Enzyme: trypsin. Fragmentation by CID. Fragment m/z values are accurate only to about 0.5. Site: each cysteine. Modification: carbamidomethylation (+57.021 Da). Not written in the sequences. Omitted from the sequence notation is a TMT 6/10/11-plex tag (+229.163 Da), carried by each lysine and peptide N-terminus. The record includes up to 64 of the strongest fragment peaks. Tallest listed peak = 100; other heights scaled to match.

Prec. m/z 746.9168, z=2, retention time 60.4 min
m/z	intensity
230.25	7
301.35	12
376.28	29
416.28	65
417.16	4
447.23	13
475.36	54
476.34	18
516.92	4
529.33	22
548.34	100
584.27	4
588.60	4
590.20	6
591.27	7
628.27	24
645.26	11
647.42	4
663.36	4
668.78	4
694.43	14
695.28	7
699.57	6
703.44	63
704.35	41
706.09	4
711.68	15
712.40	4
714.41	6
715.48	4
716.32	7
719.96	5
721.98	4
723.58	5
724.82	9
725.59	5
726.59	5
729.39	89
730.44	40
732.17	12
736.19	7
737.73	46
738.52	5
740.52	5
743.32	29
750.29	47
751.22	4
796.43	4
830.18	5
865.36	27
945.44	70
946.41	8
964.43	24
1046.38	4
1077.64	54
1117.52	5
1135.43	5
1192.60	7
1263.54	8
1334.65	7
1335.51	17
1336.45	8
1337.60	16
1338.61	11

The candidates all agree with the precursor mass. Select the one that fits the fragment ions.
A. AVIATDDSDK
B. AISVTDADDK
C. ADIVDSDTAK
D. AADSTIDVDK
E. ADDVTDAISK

Choose C, ADIVDSDTAK.

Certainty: confident
Fragment assignments:
- 301.35: b1
- 376.28: y1
- 416.28: b2
- 417.16: b2 iso1
- 447.23: y2
- 529.33: b3
- 548.34: y3
- 628.27: b4
- 645.26: y4-H2O
- 663.36: y4
- 737.73: prec-H2O(2+)
- 743.32: b5
- 750.29: y5
- 751.22: y5 iso1
- 865.36: y6
- 945.44: b7
- 964.43: y7
- 1046.38: b8
- 1077.64: y8
- 1117.52: b9
- 1192.60: y9